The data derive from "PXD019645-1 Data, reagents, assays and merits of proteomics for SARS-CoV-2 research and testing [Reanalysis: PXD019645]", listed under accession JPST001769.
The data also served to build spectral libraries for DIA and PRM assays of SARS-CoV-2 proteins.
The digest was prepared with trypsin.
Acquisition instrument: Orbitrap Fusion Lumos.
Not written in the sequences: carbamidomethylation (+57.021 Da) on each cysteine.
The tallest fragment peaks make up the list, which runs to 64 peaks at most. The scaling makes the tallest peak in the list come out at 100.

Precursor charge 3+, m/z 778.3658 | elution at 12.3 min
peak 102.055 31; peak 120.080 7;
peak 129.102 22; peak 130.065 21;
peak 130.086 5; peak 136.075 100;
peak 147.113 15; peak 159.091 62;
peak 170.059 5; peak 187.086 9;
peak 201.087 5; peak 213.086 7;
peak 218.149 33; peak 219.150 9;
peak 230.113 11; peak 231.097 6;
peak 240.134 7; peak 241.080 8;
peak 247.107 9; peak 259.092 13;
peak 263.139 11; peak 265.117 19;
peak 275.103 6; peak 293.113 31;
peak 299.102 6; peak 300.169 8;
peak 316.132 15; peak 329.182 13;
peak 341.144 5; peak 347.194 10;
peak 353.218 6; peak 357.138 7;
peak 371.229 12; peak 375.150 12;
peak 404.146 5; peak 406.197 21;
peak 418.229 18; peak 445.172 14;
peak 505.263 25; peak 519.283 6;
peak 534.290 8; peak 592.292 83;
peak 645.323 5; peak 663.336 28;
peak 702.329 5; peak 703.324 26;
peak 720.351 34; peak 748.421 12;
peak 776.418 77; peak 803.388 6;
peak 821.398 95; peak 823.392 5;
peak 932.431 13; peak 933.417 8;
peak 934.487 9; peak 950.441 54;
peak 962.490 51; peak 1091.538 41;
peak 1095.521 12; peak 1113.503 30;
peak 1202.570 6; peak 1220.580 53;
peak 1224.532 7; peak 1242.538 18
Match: KELYELWEEYETQSSAEAK
Est. probability: 99%
Could also be: n/a
PTMs: none; Monoisotopic mass: 2332.0747 Da; Mass error: +0.4 ppm; Cleavages seen: 16 of 18; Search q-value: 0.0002; Order taken from the database: K1-L3
Matched peaks: 102.06 [Imm-E] | 129.10 [y1-H2O+] | 130.09 [y1-NH3+] | 136.08 [Imm-Y] | 147.11 [y1+] | 159.09 [Imm-W] | 201.09 [internal AE] | 213.09 [internal ET-H2O] | 218.15 [y2+] | 230.11 [internal TQ] | 231.10 [internal ET] | 240.13 [b2-H2O+] | 241.08 [internal EE-H2O] | 259.09 [internal EE] | 265.12 [internal YE-CO] | 275.10 [internal YE-H2O] | 293.11 [internal YE] | 300.17 [internal LW] | 329.18 [y3-H2O+] | 347.19 [y3+] | 353.22 [b3-H2O+] | 371.23 [b3+] | 375.15 [internal SSAE] | 406.20 [internal ELY] | 418.23 [y4+] | 445.17 [internal WEE] | 505.26 [y5+] | 519.28 [internal LYEL] | 534.29 [b4+] | 592.29 [y6+] | 645.32 [b5-H2O+] | 663.34 [b5+] | 703.32 [y7-NH3+] | 720.35 [y7+] | 748.42 [a6+] | 776.42 [b6+] | 803.39 [y8-H2O+] | 821.40 [y8+] | 932.43 [y9-H2O+] | 933.42 [y9-NH3+] | 950.44 [y9+] | 962.49 [b7+] | 1091.54 [b8+] | 1113.50 [y10+] | 1202.57 [b9-H2O+] | 1220.58 [b9+] | 1224.53 [y11-H2O+] | 1242.54 [y11+]